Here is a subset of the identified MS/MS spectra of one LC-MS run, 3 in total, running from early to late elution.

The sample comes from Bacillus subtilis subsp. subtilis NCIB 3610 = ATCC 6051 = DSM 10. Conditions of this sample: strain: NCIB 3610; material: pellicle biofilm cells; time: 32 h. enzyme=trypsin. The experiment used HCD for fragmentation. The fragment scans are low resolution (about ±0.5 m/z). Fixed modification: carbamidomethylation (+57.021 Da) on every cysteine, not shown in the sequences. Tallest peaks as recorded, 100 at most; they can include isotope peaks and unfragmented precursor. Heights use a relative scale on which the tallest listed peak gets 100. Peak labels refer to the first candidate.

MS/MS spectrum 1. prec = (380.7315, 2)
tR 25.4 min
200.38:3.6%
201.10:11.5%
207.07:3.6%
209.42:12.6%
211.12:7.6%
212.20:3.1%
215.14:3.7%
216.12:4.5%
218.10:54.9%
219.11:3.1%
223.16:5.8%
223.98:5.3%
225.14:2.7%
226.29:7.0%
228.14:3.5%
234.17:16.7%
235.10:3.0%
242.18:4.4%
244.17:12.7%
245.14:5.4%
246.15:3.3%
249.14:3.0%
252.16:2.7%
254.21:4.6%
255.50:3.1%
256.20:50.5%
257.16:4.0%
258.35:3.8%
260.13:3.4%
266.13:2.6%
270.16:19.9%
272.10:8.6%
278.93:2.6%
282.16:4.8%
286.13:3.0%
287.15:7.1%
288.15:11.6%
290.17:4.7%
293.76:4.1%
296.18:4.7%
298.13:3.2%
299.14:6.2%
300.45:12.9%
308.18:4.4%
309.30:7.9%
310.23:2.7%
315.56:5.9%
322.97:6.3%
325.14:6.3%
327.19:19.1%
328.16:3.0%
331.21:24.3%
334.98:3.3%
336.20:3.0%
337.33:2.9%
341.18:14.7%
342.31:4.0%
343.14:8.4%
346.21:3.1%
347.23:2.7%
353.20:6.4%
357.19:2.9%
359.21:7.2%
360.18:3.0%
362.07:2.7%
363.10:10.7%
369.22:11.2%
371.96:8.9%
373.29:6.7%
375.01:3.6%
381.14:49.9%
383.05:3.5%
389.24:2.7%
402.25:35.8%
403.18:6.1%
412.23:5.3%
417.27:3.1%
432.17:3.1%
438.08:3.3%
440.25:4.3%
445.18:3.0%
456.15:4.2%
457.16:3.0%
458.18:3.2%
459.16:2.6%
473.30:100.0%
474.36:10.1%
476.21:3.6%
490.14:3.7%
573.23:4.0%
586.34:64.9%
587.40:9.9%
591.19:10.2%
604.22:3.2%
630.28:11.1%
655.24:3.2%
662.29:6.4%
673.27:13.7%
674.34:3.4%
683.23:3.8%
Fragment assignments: 201.10 (y2-17), 218.10 (y2), 260.13 (a3), 270.16 (b3-18), 288.15 (b3), 331.21 (y3), 341.18 (b4-18), 359.21 (b4), 371.96 (p-18^2+), 402.25 (y4), 403.18 (y4 13C), 412.23 (b5-18), 473.30 (y5), 474.36 (y5 13C), 586.34 (y6), 587.40 (y6 13C), 673.27 (y7), 674.34 (y7 13C)
Match: SSLAAIAK
Est. probability: 0.99
Lower-ranked matches: -
Modifications: none; Elemental formula: C33H61N9O11; Precursor mass error: -0.8 ppm; Intensity explained: 44%; Backbone bonds with an ion: 6 of 7

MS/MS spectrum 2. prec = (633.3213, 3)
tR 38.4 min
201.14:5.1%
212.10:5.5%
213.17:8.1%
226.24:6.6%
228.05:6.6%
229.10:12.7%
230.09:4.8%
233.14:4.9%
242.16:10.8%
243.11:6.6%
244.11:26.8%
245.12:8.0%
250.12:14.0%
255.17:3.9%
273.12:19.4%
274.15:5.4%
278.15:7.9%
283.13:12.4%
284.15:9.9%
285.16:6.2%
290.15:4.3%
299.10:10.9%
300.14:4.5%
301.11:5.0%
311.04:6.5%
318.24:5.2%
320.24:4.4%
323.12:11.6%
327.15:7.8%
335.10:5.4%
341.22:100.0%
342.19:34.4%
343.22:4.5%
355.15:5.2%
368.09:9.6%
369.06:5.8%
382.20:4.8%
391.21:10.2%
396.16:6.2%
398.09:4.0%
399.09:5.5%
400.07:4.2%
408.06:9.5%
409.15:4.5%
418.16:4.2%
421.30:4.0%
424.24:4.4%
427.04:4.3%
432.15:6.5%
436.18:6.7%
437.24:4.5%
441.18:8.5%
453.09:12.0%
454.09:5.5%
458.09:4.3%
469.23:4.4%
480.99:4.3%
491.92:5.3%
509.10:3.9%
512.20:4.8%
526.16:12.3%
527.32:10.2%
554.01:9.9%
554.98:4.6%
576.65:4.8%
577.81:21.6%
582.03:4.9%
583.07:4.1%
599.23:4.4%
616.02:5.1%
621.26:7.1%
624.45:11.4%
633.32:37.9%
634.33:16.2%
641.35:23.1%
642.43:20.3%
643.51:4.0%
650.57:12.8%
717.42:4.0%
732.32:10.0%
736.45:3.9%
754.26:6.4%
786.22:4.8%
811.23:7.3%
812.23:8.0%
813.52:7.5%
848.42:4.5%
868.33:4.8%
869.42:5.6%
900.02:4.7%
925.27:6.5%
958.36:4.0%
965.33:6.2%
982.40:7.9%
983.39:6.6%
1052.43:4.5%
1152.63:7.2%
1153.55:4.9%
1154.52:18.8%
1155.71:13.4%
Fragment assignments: 244.11 (y2), 273.12 (b3), 323.12 (y3-18), 341.22 (y3), 418.16 (b4-18), 436.18 (b4), 469.23 (y4), 599.23 (b5), 641.35 (y6), 650.57 (y12^2+), 732.32 (y13^2+), 736.45 (y7-18), 813.52 (y14^2+), 1152.63 (y11), 1153.55 (y11 13C)
Match: TGNYYFGINNIDGKPPK
Est. probability: 0.99
Lower-ranked matches: -
Modifications: none; Elemental formula: C87H128N22O26; Precursor mass error: +2.7 ppm; Intensity explained: 27%; Backbone bonds with an ion: 8 of 16

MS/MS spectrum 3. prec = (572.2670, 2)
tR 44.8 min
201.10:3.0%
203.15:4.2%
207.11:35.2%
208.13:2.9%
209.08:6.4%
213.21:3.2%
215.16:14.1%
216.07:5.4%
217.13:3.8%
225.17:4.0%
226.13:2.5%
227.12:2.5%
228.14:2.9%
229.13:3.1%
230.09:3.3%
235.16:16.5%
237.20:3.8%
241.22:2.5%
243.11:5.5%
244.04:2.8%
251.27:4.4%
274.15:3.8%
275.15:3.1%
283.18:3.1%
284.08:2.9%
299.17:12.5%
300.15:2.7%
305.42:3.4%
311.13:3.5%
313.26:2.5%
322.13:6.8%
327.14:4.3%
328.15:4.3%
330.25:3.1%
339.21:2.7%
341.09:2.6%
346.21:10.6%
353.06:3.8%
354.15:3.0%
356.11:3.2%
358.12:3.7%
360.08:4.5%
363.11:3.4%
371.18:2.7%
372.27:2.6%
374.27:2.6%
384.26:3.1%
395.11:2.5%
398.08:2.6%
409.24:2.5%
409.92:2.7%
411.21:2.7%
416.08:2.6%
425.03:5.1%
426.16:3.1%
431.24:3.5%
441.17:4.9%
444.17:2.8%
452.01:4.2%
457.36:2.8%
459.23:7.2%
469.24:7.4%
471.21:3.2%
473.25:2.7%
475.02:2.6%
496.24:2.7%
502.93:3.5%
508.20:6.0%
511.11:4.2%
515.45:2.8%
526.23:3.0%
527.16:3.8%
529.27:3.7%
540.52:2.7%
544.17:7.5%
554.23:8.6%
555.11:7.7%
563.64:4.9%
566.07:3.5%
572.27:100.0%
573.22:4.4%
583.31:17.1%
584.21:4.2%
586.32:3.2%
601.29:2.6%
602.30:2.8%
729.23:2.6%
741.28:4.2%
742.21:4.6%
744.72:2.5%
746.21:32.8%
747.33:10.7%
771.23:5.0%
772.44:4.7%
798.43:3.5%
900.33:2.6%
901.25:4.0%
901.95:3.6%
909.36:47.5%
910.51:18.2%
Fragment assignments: 207.11 (a2), 235.16 (b2), 322.13 (y2), 398.08 (b3), 469.24 (y3), 583.31 (y4), 584.21 (y4 13C), 746.21 (y5), 747.33 (y5 13C), 909.36 (y6), 910.51 (y6 13C)
Match: AYYYNFFR
Est. probability: 0.99
Lower-ranked matches: -
Modifications: none; Elemental formula: C58H70N12O13; Precursor mass error: +0.8 ppm; Intensity explained: 31%; Backbone bonds with an ion: 5 of 7